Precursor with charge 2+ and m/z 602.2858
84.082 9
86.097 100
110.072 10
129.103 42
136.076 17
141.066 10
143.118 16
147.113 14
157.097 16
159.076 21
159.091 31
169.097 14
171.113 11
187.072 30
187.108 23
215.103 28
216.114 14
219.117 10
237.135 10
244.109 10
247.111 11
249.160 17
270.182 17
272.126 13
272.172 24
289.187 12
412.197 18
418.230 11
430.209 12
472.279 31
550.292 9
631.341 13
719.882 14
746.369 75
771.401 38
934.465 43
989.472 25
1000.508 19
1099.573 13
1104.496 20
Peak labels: 147.113 (y1 +K) | 289.187 (y3 +AA) | 418.230 (y4 +E) | 631.341 (y6 +NV) | 746.369 (y7 +D) | 989.472 (y9 +GW) | 1104.496 (y10 +D) | 215.103 (b2 +VD) | 272.126 (b3 +G) | 129.103 (y1-H2O) | 187.108 (a2) | 84.082 (immonium K-NH3) | 159.091 (immonium W)
Candidate sequences:
* VDGWDNVEAAK: very high
Explained intensity: 36%
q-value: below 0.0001
Protein: Inorganic pyrophosphatase (ppa, A0A6L9JM01)
Position in protein: 153-163
Taxon: Photorhabdus laumondii
Precursor neutral mass: 1202.557 Da
Residues whose order the peaks leave open: N6-V7

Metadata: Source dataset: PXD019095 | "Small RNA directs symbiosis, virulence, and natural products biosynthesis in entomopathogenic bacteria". The material is from Photorhabdus laumondii. Enzyme: trypsin. Acquisition was done on Q Exactive.